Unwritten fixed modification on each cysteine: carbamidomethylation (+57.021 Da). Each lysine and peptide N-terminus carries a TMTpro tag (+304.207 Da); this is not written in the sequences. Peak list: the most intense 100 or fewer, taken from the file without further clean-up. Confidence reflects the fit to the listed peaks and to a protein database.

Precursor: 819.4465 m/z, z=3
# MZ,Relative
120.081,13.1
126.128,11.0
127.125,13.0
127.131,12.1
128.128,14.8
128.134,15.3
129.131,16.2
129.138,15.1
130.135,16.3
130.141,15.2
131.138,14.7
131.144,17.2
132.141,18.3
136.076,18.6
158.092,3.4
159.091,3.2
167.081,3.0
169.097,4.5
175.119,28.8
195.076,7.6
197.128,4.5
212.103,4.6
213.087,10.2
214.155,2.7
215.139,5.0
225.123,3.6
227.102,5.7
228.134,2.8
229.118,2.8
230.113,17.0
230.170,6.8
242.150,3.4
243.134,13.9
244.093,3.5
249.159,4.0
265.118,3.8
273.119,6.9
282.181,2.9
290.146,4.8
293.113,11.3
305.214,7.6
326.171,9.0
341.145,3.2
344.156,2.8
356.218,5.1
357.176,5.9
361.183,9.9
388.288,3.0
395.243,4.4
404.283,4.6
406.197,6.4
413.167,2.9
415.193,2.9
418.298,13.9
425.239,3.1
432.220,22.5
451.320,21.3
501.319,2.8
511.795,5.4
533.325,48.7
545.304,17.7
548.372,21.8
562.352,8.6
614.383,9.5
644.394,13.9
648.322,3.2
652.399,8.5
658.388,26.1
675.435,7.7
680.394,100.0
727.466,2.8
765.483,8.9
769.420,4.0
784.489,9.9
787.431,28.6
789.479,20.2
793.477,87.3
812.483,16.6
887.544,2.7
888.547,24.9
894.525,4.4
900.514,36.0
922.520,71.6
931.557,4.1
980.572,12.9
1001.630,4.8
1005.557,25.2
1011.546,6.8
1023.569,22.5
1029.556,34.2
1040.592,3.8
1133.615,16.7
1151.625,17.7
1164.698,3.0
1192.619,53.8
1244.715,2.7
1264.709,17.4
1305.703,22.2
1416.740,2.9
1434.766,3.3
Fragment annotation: 120.081 = imm(F) | 126.128 = reporter | 127.125 = reporter | 127.131 = reporter | 128.128 = reporter | 128.134 = reporter | 129.131 = reporter | 129.138 = reporter | 130.135 = reporter | 130.141 = reporter | 131.138 = reporter | 131.144 = reporter | 132.141 = reporter | 136.076 = imm(Y) | 158.092 = y1-NH3 | 175.119 = y1 | 212.103 = internal TQ-H2O | 214.155 = internal QL-CO | 215.139 = internal LE-CO | 225.123 = internal LE-H2O | 230.113 = internal TQ | 242.150 = internal QL | 243.134 = internal LE | 265.118 = internal YE-CO | 273.119 = y2-NH3 | 290.146 = y2 | 293.113 = internal YE | 305.214 = tag ion | 344.156 = y3-NH3 | 356.218 = internal LEI | 361.183 = y3 | 406.197 = internal LYE | 415.193 = y4-NH3 | 418.298 = b1 | 432.220 = y4 | 533.325 = b2 | 545.304 = y5 | 652.399 = a3 | 658.388 = y6 | 680.394 = b3 | 765.483 = a4 | 769.420 = y7-H2O | 787.431 = y7 | 793.477 = b4 | 894.525 = a5 | 900.514 = y8 | 922.520 = b5 | 1005.557 = b6-H2O | 1011.546 = y9-H2O | 1023.569 = b6 | 1029.556 = y9 | 1133.615 = b7-H2O | 1151.625 = b7 | 1192.619 = y10 | 1264.709 = b8 | 1305.703 = y11 | 1416.740 = y12-NH3
Peptide call: LDFLETQLYELEILAADR
Confidence: 99%
Precursor mass error: +0.2 ppm; Matched intensity: 78%; From protein: FAT atypical cadherin 1 (Fat1, A0A1L1SQU7); Organism: Mus musculus

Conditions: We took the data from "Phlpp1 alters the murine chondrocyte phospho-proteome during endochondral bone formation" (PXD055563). Material from Mus musculus was analysed. The sample: material: chondrocytes; extract: total protein (unenriched); fraction: 05. Digest: trypsin. The mass spectrometer used for acquisition was Orbitrap Fusion Lumos.